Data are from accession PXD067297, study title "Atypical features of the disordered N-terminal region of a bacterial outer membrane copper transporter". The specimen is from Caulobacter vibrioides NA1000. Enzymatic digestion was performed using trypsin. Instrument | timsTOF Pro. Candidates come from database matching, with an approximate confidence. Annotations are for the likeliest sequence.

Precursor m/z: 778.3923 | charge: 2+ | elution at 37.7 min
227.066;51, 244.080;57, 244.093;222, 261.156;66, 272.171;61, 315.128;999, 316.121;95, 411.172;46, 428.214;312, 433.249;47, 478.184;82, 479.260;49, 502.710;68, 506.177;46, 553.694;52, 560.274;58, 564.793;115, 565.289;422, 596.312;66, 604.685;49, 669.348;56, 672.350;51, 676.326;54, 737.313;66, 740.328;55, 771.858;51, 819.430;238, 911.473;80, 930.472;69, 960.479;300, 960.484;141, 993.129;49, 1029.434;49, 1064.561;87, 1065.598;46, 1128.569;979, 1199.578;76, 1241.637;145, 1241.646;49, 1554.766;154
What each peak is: {"y(8)": 960.484, "y(10)": 1128.569, "y(10)^2": 564.793, "y(11)": 1241.646, "b(2)": 244.093, "b(3)": 315.128, "b(4)": 428.214, "b(6)": 596.312, "b(2)-NH3": 227.066, "b(7)-NH3": 676.326}
Peptide: NEALPAPM[+15.9949]LAIEDR
How sure: fairly confident, 90%
PTMs: oxidation on M8
Precursor mass error: -0.7 ppm
Source protein: PspA/IM30 family regulatory protein (CCNA_02447, A0A0H3CC43)
Protein positions: 229-242
Neutral mass: 1554.770 Da
Order not shown by the fragments: N1-E2, P5-A6, P7-R14